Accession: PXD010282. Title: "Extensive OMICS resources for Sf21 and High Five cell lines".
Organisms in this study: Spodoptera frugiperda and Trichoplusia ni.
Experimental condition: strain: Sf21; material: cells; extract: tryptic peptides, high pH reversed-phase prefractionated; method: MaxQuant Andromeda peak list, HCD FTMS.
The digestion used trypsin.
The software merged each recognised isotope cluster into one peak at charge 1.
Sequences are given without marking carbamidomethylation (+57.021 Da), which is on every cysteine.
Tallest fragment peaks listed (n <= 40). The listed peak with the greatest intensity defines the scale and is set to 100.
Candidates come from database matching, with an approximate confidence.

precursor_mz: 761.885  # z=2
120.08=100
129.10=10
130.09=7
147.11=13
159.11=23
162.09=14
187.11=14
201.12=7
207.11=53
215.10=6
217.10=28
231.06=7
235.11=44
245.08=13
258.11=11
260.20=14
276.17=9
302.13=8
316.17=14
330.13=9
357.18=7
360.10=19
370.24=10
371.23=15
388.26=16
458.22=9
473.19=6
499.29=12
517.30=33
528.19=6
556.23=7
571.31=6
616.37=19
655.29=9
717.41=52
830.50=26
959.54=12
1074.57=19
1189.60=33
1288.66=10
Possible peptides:
* FSVDDEITVEQLK: very high
Modifications: none | Theoretical neutral mass: 1521.7563 Da | Explained intensity: 93% | Bond coverage: 11 of 12 | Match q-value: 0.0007 | Residues whose order the peaks leave open: F1-S2
Annotated peaks:
120.08	F immonium
129.10	y_1-H2O+
130.09	y_1-NH3+
147.11	y_1+
159.11	SV-CO internal
187.11	SV internal
201.12	TV internal
207.11	a_2+
215.10	VD internal
217.10	b_2-H2O+
231.06	DD internal
235.11	b_2+
245.08	DE internal
258.11	EQ internal
260.20	y_2+
302.13	SVD internal
316.17	b_3-H2O+
330.13	VDD internal
357.18	VEQ internal
360.10	DDE internal
370.24	y_3-H2O+
371.23	y_3-NH3+
388.26	y_3+
458.22	TVEQ internal
473.19	DDEI internal
499.29	y_4-H2O+
517.30	y_4+
616.37	y_5+
717.41	y_6+
830.50	y_7+
959.54	y_8+
1074.57	y_9+
1189.60	y_10+
1288.66	y_11+